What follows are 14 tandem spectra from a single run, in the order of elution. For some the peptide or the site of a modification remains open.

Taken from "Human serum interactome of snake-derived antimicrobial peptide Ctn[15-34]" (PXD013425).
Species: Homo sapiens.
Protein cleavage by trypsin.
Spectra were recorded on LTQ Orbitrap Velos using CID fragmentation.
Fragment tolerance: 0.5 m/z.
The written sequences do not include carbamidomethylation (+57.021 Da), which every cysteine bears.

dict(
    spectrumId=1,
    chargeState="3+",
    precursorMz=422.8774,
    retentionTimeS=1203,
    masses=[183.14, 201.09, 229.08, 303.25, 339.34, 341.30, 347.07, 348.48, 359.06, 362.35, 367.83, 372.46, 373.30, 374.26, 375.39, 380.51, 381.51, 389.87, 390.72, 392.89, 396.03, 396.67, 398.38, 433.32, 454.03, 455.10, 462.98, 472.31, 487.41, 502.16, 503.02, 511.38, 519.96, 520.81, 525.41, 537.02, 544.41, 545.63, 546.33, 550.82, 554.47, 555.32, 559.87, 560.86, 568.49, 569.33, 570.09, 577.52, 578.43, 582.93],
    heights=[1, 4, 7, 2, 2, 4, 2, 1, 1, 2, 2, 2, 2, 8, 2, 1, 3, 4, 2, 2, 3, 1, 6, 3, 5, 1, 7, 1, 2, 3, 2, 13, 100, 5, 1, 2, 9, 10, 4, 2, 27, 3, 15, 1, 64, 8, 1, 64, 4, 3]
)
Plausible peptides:
1. LS[Formyl]NENHGIAQR: 90%
Theoretical neutral mass: 1265.6113 Da
Error: -0.7 ppm
Fragment annotation: 201.09 (a_2), 229.08 (b_2), 362.35 (b_6++), 374.26 (y_3), 375.39 (y_3 isotope), 398.38 (y_7++), 462.98 (y_8++), 487.41 (y_4), 519.96 (y_9++), 544.41 (y_5), 568.49 (y_10-H2O++), 577.52 (y_10++)

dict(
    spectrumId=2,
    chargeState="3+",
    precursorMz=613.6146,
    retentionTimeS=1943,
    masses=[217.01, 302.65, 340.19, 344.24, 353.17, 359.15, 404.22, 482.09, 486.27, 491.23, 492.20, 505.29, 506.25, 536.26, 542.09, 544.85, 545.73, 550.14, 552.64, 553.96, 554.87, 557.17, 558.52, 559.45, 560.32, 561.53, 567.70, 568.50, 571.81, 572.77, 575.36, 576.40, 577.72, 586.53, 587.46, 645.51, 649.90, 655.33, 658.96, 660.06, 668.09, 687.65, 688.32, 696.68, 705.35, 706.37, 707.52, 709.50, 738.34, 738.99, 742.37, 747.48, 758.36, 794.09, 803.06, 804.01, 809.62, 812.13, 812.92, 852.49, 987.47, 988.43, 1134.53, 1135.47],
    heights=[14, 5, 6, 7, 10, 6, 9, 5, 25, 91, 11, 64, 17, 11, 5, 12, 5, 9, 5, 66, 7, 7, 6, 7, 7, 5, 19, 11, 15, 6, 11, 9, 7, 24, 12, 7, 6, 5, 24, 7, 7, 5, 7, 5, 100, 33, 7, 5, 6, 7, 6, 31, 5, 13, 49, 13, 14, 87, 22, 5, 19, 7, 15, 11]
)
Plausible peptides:
1. SEETKEN[Ammonia-loss]EGFTVTAEGK: 70%
Fragment annotation: 217.01 (b_2), 302.65 (y_6++), 404.22 (y_4), 505.29 (y_5), 506.25 (y_5 isotope), 567.70 (b_10++), 575.36 (b_5), 658.96 (b_12-H2O++), 668.09 (b_12++), 705.35 (y_7), 706.37 (y_7 isotope), 747.48 (y_14++), 803.06 (y_15-H2O++), 809.62 (b_15-H2O++), 812.13 (y_15++), 852.49 (y_8), 987.47 (b_9), 988.43 (b_9 isotope), 1134.53 (b_10)

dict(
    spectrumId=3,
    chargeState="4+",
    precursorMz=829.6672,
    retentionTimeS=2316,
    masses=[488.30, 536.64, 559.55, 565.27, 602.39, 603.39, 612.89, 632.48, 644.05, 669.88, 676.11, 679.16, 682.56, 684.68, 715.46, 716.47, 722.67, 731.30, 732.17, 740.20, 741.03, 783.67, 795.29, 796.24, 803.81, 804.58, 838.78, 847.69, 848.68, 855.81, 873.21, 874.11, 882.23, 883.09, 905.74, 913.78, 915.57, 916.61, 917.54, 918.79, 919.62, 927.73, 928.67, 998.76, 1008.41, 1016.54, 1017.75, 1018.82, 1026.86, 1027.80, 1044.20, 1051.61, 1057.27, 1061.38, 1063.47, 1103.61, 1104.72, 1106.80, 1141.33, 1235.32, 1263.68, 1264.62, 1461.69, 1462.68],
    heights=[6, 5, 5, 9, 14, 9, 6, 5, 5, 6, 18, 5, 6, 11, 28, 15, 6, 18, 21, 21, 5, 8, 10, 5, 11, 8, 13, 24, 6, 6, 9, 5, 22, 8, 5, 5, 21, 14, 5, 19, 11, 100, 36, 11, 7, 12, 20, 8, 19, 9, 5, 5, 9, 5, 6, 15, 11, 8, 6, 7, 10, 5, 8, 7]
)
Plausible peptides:
1. KGHVLFRPTVSQQQSCPTCSTSLLNGHFK selected as M+1: 60%
2. KGHVLFRPTVSQQ[Deamidated]QSCPTCSTSLLNGHFK: 10%
3. KGHVLFRPTVSQ[Deamidated]QQSCPTCSTSLLNGHFK: 10%
Fragment annotation (top candidate): 488.30 (y_4), 602.39 (y_5), 632.48 (y_11++), 676.11 (b_12++), 682.56 (b_6), 715.46 (y_6), 716.47 (y_6 isotope), 740.20 (b_13++), 803.81 (b_14++), 847.69 (b_15++), 915.57 (y_8), 916.61 (y_8 isotope), 927.73 (b_16++), 1016.54 (y_9), 1017.75 (b_18-H2O++), 1026.86 (b_18++), 1103.61 (y_10), 1104.72 (y_10 isotope), 1106.80 (b_19++), 1235.32 (b_22-H2O++), 1263.68 (y_11), 1264.62 (y_11 isotope), 1461.69 (y_13), 1462.68 (y_13 isotope)

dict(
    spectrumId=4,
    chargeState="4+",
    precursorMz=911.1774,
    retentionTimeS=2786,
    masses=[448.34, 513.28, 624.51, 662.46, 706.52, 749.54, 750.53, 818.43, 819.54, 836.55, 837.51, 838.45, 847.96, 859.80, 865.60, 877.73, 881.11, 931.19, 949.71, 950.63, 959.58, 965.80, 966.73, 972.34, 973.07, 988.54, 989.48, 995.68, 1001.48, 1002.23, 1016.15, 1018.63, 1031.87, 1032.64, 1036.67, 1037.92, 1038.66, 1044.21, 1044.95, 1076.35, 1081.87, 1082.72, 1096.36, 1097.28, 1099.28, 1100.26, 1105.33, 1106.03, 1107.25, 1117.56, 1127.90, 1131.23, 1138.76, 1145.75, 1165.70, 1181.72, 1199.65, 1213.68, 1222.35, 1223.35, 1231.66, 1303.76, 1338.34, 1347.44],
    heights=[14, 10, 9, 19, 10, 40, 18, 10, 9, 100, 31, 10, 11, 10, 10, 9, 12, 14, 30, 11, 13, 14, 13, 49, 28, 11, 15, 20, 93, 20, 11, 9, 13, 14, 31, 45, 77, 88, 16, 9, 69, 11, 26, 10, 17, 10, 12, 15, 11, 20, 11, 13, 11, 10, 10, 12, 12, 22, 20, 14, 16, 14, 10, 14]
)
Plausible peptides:
1. VDNALQSGNSQESVTEQDSKDSTYSLSSTLTLSK plus a sodium ion in place of a proton (+21.982 Da), site not determined: 40%
Fragment annotation: 448.34 (y_4), 513.28 (b_5), 662.46 (y_6), 749.54 (y_7), 750.53 (y_7 isotope), 836.55 (y_8), 837.51 (y_8 isotope), 949.71 (y_9), 950.63 (y_9 isotope), 1001.48 (y_28+++), 1018.63 (y_10-H2O), 1036.67 (y_10), 1044.21 (y_29+++), 1081.87 (y_30+++), 1181.72 (y_11-H2O or y_33+++), 1199.65 (y_11), 1222.35 (b_23++), 1303.76 (b_24++), 1338.34 (b_25-H2O++), 1347.44 (b_25++)

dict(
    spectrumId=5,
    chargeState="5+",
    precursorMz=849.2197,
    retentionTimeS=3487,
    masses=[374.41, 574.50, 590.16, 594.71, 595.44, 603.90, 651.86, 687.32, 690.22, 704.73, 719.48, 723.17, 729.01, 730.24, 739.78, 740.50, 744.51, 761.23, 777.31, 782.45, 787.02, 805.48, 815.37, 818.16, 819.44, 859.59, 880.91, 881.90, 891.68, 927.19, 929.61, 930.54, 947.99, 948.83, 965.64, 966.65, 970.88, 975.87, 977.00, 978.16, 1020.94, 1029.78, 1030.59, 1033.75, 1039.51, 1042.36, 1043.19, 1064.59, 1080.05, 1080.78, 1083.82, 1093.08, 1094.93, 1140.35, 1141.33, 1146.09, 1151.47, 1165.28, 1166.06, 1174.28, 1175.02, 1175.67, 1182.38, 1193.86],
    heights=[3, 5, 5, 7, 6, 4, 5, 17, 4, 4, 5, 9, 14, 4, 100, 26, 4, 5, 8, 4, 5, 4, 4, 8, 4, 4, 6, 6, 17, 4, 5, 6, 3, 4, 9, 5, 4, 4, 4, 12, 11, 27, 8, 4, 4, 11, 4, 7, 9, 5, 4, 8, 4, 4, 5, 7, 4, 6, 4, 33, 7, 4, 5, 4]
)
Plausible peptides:
1. LKHLIVTPSGCGEQNM[Oxidation]IGMTPTVIAVHYLDETEQWEK selected as M+1: 60%
2. LKHLIVTPSGCGEQN[Deamidated]M[Oxidation]IGMTPTVIAVHYLDETEQWEK: 15%
3. LKHLIVTPSGCGEQ[Deamidated]NM[Oxidation]IGMTPTVIAVHYLDETEQWEK: 10%
Fragment annotation (top candidate): 590.16 (y_4), 687.32 (b_6-NH3), 719.48 (y_5), 729.01 (b_20+++), 739.78 (y_11++), 805.48 (b_7), 891.68 (b_16++), 1029.78 (y_17++ or b_10-NH3), 1042.36 (b_19++), 1064.59 (y_8), 1080.05 (y_18++), 1174.28 (y_20++)

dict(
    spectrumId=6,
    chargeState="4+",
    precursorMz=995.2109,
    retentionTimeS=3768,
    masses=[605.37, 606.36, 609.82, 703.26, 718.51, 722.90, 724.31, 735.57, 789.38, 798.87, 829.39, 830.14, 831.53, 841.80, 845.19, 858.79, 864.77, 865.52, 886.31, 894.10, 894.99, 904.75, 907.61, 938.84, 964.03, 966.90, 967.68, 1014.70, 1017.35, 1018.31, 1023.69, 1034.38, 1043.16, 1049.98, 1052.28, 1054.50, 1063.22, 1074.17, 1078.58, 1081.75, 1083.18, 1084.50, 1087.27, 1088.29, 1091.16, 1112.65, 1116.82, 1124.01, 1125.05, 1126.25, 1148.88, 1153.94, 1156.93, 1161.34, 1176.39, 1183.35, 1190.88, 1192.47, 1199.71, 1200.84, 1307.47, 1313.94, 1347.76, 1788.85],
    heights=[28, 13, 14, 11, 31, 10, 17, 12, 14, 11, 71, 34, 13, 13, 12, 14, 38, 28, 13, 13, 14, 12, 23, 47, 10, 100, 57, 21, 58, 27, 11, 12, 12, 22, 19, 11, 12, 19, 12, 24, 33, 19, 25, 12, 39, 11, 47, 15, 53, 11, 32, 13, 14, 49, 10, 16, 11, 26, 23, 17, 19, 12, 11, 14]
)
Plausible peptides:
1. YRGDQDATMSILDISM[Oxidation]MTGFAPDTDDLKQLAN[Deamidated]GVDR: 50%
2. YRGDQDATM[Oxidation]SILDISMMTGFAPDTDDLKQ[Deamidated]LANGVDR: 30%
3. YRGDQDATMSILDISM[Oxidation]MTGFAPDTDDLKQ[Deamidated]LANGVDR: 5%
Fragment annotation (top candidate): 789.38 (b_7-NH3), 829.39 (y_15++), 907.61 (b_16++ or b_8), 938.84 (y_17++), 966.90 (y_18++), 1017.35 (y_19++), 1023.69 (b_18++), 1043.16 (b_19-H2O++), 1052.28 (b_19++ or y_29-H2O+++), 1074.17 (y_20-H2O++), 1083.18 (y_20++), 1156.93 (y_21++ or y_32-H2O+++), 1161.34 (b_21++)

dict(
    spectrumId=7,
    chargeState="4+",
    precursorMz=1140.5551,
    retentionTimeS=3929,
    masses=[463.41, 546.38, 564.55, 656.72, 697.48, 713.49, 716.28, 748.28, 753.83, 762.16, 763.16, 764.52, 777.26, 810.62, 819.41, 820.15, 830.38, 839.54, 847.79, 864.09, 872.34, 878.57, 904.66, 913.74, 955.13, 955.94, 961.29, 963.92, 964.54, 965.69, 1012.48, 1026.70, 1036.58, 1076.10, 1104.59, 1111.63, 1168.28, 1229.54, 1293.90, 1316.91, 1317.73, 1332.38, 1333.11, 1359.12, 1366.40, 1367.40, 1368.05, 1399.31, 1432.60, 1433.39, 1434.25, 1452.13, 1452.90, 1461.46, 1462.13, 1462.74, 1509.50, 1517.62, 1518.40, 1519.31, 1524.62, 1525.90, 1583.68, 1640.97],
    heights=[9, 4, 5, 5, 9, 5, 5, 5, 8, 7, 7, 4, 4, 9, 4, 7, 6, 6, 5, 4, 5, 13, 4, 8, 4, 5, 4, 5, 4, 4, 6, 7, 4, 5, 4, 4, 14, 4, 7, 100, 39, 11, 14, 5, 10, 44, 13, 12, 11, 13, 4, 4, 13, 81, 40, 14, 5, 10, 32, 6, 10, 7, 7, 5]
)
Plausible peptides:
1. HLIVTPSGCGEQNMIGMTPTVIAVHYLDETEQWEKFGLEK selected as M+1: 60%
2. HLIVTPSGCGEQNMIGMTPTVIAVHYLDETEQ[Deamidated]WEKFGLEK: 10%
Fragment annotation (top candidate): 463.41 (b_4), 546.38 (b_5-H2O), 697.48 (b_13++), 748.28 (b_7), 810.62 (b_15-H2O++), 819.41 (b_15++), 878.57 (y_22+++), 963.92 (b_18++), 1026.70 (y_16++), 1036.58 (y_8), 1076.10 (y_17++), 1111.63 (y_18++), 1168.28 (y_19++), 1316.91 (y_22++), 1332.38 (y_35+++), 1367.40 (y_23++), 1399.31 (y_37+++), 1432.60 (y_24++), 1461.46 (y_25++), 1517.62 (y_26++), 1518.40 (b_28++), 1524.62 (b_14)

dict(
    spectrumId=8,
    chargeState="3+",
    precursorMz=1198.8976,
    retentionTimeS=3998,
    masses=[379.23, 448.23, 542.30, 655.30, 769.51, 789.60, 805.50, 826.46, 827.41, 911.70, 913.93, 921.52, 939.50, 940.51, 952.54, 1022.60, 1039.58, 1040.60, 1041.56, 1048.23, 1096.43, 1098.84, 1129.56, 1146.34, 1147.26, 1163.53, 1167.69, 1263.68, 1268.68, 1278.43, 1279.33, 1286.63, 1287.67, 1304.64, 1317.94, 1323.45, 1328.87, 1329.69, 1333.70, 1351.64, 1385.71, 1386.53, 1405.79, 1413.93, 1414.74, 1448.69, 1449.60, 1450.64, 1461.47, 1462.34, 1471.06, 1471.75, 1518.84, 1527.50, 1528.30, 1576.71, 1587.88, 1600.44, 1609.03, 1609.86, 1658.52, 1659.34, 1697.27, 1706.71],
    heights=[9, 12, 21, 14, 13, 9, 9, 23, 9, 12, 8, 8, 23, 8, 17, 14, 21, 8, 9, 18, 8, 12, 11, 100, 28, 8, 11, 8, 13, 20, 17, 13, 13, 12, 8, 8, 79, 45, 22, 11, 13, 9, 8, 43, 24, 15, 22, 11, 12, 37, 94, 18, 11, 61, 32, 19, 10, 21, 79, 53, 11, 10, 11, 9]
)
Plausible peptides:
1. [Formyl]-HNVYINGITYTPVSSTNEKDMYSFLEDMGLK: 85%
Theoretical neutral mass: 3593.6694 Da
Error: +0.4 ppm
Fragment annotation: 379.23 (b_3), 448.23 (y_4), 542.30 (b_4), 655.30 (b_5), 769.51 (b_6), 805.50 (y_7), 826.46 (b_7), 827.41 (b_7 isotope), 921.52 (b_8-H2O), 939.50 (b_8), 940.51 (b_8 isotope), 952.54 (y_8), 1022.60 (b_9-H2O or y_9-NH3), 1039.58 (y_9), 1048.23 (y_18++), 1146.34 (y_20++), 1278.43 (y_22++ or b_22++), 1286.63 (b_11-H2O), 1304.64 (b_11), 1328.87 (y_23++), 1333.70 (y_11), 1413.93 (y_25++), 1448.69 (y_12), 1471.06 (y_26++), 1527.50 (y_27++), 1576.71 (y_13), 1587.88 (b_14), 1609.03 (y_28++), 1658.52 (y_29++)

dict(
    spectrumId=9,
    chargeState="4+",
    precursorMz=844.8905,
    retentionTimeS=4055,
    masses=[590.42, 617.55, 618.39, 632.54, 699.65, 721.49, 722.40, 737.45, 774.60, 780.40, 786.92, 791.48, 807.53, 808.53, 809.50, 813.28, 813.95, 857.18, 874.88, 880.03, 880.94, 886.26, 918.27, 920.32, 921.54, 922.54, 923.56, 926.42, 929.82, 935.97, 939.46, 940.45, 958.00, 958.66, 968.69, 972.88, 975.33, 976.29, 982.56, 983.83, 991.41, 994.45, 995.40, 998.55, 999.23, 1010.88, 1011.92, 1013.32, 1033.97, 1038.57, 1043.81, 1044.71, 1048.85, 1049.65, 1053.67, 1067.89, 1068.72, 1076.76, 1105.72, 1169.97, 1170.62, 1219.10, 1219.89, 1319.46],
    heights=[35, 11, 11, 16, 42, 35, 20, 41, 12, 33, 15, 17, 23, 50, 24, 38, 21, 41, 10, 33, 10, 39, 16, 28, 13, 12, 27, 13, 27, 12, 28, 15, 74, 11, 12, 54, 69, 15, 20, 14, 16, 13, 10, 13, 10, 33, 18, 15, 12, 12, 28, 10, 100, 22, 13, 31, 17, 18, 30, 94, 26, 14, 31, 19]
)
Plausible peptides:
1. GRFPLYNLGFGHNVDFN[Deamidated]FLEVMSMENN[Deamidated]GR: 60%
2. GRFPLYNLGFGHN[Deamidated]VDFNFLEVMSMENN[Deamidated]GR: 15%
3. GRFPLYNLGFGHNVDFN[Deamidated]FLEVMSMEN[Deamidated]NGR: 10%
Fragment annotation (top candidate): 590.42 (y_5), 721.49 (y_6), 722.40 (y_6 isotope), 737.45 (b_13++ or b_19+++), 791.48 (y_7-NH3), 808.53 (y_7), 809.50 (y_7 isotope), 886.26 (b_23+++), 918.27 (b_16++), 939.46 (y_8), 940.45 (y_8 isotope), 1038.57 (y_9), 1105.72 (b_19++), 1169.97 (b_20++), 1219.89 (b_21++)

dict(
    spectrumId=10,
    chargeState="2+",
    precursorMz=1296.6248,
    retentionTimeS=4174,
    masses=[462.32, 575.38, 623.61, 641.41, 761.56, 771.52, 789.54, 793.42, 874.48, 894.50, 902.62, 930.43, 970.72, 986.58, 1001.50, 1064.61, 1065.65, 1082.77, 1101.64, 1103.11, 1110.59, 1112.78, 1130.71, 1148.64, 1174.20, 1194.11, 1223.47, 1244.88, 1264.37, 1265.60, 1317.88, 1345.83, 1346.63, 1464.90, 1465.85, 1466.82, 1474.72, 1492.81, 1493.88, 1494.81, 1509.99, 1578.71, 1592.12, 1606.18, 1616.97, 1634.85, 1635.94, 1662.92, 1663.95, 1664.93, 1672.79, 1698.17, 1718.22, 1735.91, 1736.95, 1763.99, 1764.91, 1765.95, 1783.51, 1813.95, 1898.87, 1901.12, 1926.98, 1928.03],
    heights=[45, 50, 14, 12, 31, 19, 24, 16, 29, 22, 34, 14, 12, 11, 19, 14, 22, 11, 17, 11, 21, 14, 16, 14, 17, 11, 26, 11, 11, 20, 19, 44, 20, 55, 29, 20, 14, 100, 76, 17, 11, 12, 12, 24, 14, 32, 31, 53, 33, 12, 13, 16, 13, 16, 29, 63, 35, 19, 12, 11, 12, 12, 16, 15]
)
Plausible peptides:
1. STAAM[Oxidation]STYTGIFTDQVLS[Formyl]VLKGEE: 75%
Fragment annotation: 462.32 (y_4), 575.38 (y_5), 771.52 (y_7-H2O), 789.54 (y_7), 902.62 (y_8), 930.43 (b_9), 1001.50 (y_9), 1345.83 (y_12), 1346.63 (y_12 isotope), 1492.81 (y_13), 1493.88 (y_13 isotope), 1662.92 (y_15), 1663.95 (y_15 isotope), 1672.79 (b_16-H2O), 1763.99 (y_16), 1764.91 (y_16 isotope), 1926.98 (y_17), 1928.03 (y_17 isotope)

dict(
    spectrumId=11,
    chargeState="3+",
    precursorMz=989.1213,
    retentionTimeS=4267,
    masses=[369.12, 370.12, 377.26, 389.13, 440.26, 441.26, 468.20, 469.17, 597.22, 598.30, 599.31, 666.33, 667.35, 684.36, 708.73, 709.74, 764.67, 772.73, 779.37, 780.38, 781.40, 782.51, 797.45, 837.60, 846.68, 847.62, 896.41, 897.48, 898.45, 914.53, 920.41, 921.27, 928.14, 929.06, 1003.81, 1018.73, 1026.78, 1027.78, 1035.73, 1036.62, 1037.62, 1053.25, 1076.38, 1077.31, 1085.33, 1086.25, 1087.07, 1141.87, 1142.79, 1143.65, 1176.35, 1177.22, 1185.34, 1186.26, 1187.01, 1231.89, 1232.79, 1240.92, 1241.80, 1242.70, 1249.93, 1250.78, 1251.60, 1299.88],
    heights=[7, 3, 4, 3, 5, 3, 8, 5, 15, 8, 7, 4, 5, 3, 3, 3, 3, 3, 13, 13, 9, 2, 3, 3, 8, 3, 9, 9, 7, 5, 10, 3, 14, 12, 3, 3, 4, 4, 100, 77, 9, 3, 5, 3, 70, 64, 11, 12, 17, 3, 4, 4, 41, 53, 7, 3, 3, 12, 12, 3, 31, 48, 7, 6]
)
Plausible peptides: unknown

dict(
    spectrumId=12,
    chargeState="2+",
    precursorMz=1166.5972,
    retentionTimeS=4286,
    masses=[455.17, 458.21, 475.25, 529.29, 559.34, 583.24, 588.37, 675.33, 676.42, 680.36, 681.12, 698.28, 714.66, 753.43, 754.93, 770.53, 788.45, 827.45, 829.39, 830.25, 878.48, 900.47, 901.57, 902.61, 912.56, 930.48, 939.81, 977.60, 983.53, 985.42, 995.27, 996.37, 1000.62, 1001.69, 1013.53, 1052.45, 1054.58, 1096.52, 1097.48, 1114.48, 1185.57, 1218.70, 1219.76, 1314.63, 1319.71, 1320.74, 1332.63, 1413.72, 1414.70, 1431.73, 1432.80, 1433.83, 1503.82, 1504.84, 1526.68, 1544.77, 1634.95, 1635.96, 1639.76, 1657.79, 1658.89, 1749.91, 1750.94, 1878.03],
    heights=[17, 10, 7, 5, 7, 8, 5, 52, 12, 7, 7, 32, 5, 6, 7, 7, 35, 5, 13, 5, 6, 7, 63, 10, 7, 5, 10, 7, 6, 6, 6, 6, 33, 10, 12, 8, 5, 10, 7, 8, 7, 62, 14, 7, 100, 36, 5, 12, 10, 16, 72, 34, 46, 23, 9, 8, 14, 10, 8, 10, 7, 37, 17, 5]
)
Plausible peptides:
1. NNN[Ammonia-loss]EKDMALTAFVLISLQEAK: 50%
2. N[Ammonia-loss]NNEKDMALTAFVLISLQEAK: 10%
3. NN[Ammonia-loss]NEKDMALTAFVLISLQEAK: 10%
Fragment annotation (top candidate): 455.17 (b_4), 458.21 (y_4-NH3), 475.25 (y_4), 583.24 (b_5), 588.37 (y_5), 675.33 (y_6), 676.42 (y_6 isotope), 680.36 (b_6-H2O), 698.28 (b_6), 770.53 (y_7-H2O), 788.45 (y_7), 829.39 (b_7), 830.25 (b_7 isotope), 900.47 (b_8), 901.57 (y_8), 902.61 (y_8 isotope), 930.48 (y_17-H2O++), 939.81 (y_17++), 983.53 (y_9-NH3), 985.42 (a_9), 1000.62 (y_9), 1001.69 (y_9 isotope), 1013.53 (b_9), 1096.52 (b_10-H2O), 1114.48 (b_10), 1185.57 (b_11), 1218.70 (y_11), 1219.76 (y_11 isotope), 1314.63 (b_12-H2O), 1319.71 (y_12), 1320.74 (y_12 isotope), 1332.63 (b_12), 1413.72 (b_13-H2O), 1414.70 (b_13-H2O isotope), 1431.73 (b_13), 1432.80 (y_13), 1433.83 (y_13 isotope), 1503.82 (y_14), 1504.84 (y_14 isotope), 1526.68 (b_14-H2O), 1544.77 (b_14), 1634.95 (y_15), 1635.96 (y_15 isotope), 1639.76 (b_15-H2O), 1657.79 (b_15), 1658.89 (b_15 isotope), 1749.91 (y_16), 1750.94 (y_16 isotope), 1878.03 (y_17)

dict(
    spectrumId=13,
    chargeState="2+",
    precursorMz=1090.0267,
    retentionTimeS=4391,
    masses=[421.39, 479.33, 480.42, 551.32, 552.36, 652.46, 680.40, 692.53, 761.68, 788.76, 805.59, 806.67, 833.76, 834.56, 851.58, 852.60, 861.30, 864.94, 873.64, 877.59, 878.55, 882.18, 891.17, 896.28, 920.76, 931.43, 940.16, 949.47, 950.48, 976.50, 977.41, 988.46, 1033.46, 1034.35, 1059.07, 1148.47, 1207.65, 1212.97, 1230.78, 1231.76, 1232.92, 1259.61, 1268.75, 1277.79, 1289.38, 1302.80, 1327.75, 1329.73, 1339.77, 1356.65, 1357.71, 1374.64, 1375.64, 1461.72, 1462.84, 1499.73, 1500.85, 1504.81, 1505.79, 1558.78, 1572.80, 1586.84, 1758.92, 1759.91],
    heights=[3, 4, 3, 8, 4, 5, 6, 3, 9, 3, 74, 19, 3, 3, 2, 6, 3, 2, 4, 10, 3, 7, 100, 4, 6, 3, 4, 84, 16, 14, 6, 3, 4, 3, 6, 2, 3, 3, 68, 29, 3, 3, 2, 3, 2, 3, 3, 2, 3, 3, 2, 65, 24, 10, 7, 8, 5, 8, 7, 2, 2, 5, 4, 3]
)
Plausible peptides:
1. ILGDMQPGDYFDLVLFGTR + a sodium ion in place of a proton (+21.982 Da) (site open): 90%
Fragment annotation: 421.39 (b_4), 552.36 (b_5), 652.46 (a_6), 680.40 (b_6), 692.53 (y_6), 805.59 (y_7), 806.67 (y_7 isotope), 834.56 (b_8), 931.43 (b_9-H2O), 949.47 (b_9), 950.48 (b_9 isotope), 1230.78 (y_10), 1231.76 (y_10 isotope), 1259.61 (b_11), 1327.75 (y_11-H2O), 1356.65 (b_12-H2O), 1374.64 (b_12), 1375.64 (b_12 isotope), 1499.73 (y_13), 1500.85 (y_13 isotope), 1558.78 (a_14), 1586.84 (b_14), 1758.92 (y_15), 1759.91 (y_15 isotope)

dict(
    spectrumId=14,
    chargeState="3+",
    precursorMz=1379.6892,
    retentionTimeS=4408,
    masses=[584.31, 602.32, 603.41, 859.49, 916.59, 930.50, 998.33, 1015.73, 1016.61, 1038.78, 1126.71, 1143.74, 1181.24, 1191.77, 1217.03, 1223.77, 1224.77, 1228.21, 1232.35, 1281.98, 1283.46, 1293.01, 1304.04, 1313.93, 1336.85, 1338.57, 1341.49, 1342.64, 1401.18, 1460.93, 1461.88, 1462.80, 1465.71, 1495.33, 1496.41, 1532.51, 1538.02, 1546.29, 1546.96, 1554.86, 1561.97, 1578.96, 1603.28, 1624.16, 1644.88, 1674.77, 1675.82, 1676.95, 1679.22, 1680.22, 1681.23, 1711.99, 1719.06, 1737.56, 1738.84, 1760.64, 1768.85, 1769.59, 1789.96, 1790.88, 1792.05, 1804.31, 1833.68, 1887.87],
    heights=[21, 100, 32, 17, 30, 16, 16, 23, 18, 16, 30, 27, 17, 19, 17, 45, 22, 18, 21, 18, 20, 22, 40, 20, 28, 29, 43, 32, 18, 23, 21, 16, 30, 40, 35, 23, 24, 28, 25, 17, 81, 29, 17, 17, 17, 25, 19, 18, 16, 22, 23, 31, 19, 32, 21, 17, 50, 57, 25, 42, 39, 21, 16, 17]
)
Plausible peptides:
1. NNNEKDM[Oxidation]ALTAFVLISLQEAKDICEEQVNSLPGSITK selected as M+1: 20%
2. NNN[Deamidated]EKDM[Oxidation]ALTAFVLISLQEAKDICEEQVNSLPGSITK: 20%
3. NN[Deamidated]NEKDM[Oxidation]ALTAFVLISLQEAKDICEEQVNSLPGSITK: 20%
4. N[Deamidated]NNEKDM[Oxidation]ALTAFVLISLQEAKDICEEQVNSLPGSITK: 15%
Fragment annotation (top candidate): 584.31 (y_6-H2O), 602.32 (y_6), 603.41 (y_6 isotope), 859.49 (b_23+++), 916.59 (y_9), 1015.73 (y_10), 1016.61 (y_10 isotope), 1126.71 (y_11-NH3), 1143.74 (y_11), 1223.77 (y_22++), 1336.85 (y_24++), 1341.49 (y_36+++), 1495.33 (y_27++), 1546.29 (y_28++), 1561.97 (y_14), 1674.77 (y_15), 1675.82 (y_15 isotope), 1768.85 (y_32++), 1789.96 (y_16)